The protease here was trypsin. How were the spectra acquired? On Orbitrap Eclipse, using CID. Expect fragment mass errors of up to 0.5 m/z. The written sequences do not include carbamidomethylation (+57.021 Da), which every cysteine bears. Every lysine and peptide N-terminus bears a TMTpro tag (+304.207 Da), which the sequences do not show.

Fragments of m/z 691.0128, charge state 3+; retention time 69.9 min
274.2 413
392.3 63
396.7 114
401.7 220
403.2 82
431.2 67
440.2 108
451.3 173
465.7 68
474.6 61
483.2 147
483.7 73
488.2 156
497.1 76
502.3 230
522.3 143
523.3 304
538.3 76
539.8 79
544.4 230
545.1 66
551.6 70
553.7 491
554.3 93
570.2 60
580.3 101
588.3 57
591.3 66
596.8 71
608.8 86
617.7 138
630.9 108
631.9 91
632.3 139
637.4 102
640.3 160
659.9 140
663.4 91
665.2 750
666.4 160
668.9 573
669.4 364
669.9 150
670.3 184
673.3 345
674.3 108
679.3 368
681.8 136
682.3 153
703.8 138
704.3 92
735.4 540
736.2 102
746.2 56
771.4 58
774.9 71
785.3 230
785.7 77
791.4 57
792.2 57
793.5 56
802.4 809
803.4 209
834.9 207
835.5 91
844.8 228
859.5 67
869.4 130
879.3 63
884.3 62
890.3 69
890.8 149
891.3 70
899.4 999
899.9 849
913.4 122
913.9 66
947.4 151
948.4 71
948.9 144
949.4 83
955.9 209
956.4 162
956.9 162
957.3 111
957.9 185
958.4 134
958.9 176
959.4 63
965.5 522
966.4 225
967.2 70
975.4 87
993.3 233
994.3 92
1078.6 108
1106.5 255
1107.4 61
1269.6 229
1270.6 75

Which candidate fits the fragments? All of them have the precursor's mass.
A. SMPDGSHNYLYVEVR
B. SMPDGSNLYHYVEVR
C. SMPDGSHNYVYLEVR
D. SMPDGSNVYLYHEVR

Answer: B

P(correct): 99%
Annotated peaks:
  274.2 y2
  392.3 b1
  401.7 y6^2
  403.2 y3
  483.2 y7^2
  488.2 b7-H2O^2
  497.1 b7^2
  502.3 y4
  523.3 b2
  539.8 y8^2
  553.7 b8^2
  596.8 y9^2
  640.3 y10^2
  665.2 y5
  666.4 y5 isotope
  668.9 y11^2
  703.8 b10^2
  735.4 b4
  736.2 b4 isotope
  774.9 y13^2
  785.3 b11^2 or y6-NH3
  792.2 b5
  802.4 y6
  803.4 y6 isotope
  834.9 b12^2
  879.3 b6
  899.4 b13^2
  947.4 y7-H2O
  948.9 b14^2
  965.5 y7
  966.4 y7 isotope
  975.4 b7-H2O
  1078.6 y8
  1106.5 b8
  1107.4 b8 isotope
  1269.6 b9
  1270.6 b9 isotope